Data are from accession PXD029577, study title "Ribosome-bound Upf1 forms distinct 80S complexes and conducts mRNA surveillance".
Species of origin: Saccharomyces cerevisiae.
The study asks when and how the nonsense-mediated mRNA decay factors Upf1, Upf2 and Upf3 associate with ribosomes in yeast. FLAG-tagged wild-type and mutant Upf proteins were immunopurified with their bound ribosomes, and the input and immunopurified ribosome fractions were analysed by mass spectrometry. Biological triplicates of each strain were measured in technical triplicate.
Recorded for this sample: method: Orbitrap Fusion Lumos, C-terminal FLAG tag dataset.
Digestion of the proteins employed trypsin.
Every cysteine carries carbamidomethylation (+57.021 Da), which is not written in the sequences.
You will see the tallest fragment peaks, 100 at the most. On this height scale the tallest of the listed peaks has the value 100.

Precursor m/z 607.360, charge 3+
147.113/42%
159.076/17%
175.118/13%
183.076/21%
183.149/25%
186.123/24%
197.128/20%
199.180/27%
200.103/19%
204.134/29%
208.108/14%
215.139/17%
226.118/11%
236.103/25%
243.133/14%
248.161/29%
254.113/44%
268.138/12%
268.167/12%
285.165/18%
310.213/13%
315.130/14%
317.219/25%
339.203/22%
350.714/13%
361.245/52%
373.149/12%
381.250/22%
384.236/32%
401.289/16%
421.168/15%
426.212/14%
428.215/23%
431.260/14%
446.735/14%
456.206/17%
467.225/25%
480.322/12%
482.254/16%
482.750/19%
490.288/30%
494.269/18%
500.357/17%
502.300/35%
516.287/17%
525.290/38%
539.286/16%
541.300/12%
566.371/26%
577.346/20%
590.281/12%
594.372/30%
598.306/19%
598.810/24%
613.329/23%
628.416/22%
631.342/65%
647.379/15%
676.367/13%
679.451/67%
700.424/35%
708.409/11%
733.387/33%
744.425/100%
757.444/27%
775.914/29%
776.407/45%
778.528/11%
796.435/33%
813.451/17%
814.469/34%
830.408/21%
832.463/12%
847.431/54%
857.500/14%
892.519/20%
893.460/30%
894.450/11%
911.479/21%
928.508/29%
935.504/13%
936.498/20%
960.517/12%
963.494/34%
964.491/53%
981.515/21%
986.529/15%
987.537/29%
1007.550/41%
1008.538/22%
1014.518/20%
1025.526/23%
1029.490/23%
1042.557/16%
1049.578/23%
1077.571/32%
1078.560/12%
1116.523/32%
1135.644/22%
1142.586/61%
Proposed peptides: {"LGKPVLAVNNGGPLETIK": "secure"}
Monoisotopic mass: 1819.0567 Da
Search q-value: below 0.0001
Protein match: Alpha-1,3/1,6-mannosyltransferase ALG2 (ALG2, P43636)
Location: 347-364
Organism: Saccharomyces cerevisiae
Neutral mass: 1819.058 Da
Assigned peaks: 679.451 -> b(7), 361.245 -> y(3), 147.113 -> y(1), 700.424 -> y(6), 814.469 -> y(8), 490.288 -> y(4), 928.508 -> y(9), 757.444 -> y(7), 1025.526 -> y(10)-NH3, 381.250 -> b(8)-NH3²⁺, 911.479 -> y(9)-NH3, 1042.557 -> y(10), 350.714 -> y(6)²⁺, 778.528 -> b(8)
Probably mixed in: SALGETQKDTYQVLLR, 3+, precursor 608.00. Ions: 159.076 -> b(2), 175.118 -> y(1), 401.289 -> y(3), 500.357 -> y(4), 628.416 -> y(5), 1007.550 -> y(8), 1135.644 -> y(9)